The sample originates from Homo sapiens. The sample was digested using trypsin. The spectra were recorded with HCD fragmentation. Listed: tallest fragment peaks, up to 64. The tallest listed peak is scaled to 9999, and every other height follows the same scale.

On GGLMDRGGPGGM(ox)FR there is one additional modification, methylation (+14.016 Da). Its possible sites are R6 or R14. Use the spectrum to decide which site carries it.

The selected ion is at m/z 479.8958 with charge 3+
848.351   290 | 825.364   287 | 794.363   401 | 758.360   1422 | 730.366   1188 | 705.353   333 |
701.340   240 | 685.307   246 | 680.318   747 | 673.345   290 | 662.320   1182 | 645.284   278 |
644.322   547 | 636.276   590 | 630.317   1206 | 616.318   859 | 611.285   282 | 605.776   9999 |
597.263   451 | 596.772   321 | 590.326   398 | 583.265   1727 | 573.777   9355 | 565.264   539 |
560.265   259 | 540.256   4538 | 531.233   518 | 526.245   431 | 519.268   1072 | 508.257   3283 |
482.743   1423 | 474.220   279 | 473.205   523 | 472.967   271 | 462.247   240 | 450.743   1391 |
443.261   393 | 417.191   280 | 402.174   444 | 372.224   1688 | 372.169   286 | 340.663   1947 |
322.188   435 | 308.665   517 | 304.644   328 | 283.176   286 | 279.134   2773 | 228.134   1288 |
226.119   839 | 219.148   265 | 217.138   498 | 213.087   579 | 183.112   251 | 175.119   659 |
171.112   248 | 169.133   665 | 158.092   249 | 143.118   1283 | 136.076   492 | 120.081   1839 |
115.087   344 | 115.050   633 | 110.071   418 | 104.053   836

Localized to R6: GGLMDR(me)GGPGGM(ox)FR. Supporting ion data: y6^2 at 340.663, y5 at 583.265 and b8 at 758.360. Fit: R6, not R14.

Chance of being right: 0.99
Assignments: 104.053 (immonium M) | 115.050 (b2) | 120.081 (immonium F) | 143.118 (GL-CO internal) | 158.092 (y1-NH3) | 171.112 (GL internal) | 175.119 (y1) | 228.134 (b3) | 308.665 (y6-CH4SO^2) | 322.188 (y2) | 340.663 (y6^2) | 417.191 (MDR(me) internal) | 450.743 (y9-CH4SO^2) | 462.247 (y4-CH4SO) | 474.220 (precursor-NH3^3) | 482.743 (y9^2) | 508.257 (y10-CH4SO^2) | 519.268 (y5-CH4SO) | 526.245 (y4) | 540.256 (y10^2) | 573.777 (y11-CH4SO^2) | 583.265 (y5) | 596.772 (y11-H2O^2) | 597.263 (y11-NH3^2) | 605.776 (y11^2) | 616.318 (y6-CH4SO) | 630.317 (y12-CH4SO^2) | 644.322 (b6) | 662.320 (y12^2) | 673.345 (a7) | 680.318 (y6) | 701.340 (b7) | 730.366 (a8) | 758.360 (b8) | 794.363 (y8)